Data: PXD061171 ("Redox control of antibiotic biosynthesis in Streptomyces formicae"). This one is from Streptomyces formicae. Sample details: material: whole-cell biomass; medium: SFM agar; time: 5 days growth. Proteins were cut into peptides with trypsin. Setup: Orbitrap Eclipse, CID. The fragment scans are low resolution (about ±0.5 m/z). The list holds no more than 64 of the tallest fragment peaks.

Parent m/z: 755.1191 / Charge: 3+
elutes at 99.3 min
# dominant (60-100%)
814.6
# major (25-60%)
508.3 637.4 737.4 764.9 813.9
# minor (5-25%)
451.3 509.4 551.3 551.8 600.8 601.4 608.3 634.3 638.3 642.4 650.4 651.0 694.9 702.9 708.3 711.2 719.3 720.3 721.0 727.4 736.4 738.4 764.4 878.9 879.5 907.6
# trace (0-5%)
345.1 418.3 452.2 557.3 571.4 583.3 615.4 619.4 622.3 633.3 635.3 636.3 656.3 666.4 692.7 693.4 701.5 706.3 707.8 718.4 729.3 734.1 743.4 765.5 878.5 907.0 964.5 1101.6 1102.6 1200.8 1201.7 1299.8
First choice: [TMTpro]-IVIAEDGVVVDLVEGK[TMTpro]
How sure: confident
Modified residues: a TMTpro tag on the N-terminus and a TMTpro tag on K16
Elemental formula: C90[13C]14H177N19[15N]4O31
Calculated monoisotopic mass: 2262.3332 Da
Precursor mass error: +1.0 ppm
Explained intensity: 43%
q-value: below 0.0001
Protein match: Ribonuclease J (rnj, A0A291QGQ4)
Location: 422-437
Precursor neutral mass: 2262.335 Da
Stretches of unproven order: V2-A4, E5-V8, D11-L12
Fragment assignments: y1 (451.3); y2 (508.3); y3 (637.4); y4 (736.4); y6 (964.5); b1 (418.3); b4 (701.5); b8 (1101.6); b8^2+ (551.3); b9 (1200.8); b9^2+ (600.8); b10 (1299.8); b10^2+ (650.4); b12^2+ (764.9); b13^2+ (813.9); b14^2+ (878.9); b15^2+ (907.0); y3-H2O (619.4); y4-H2O (718.4); y4-NH3 (719.3); y1 13C (452.2); y2 13C (509.4); y3 13C (638.3); y4-NH3 13C (720.3)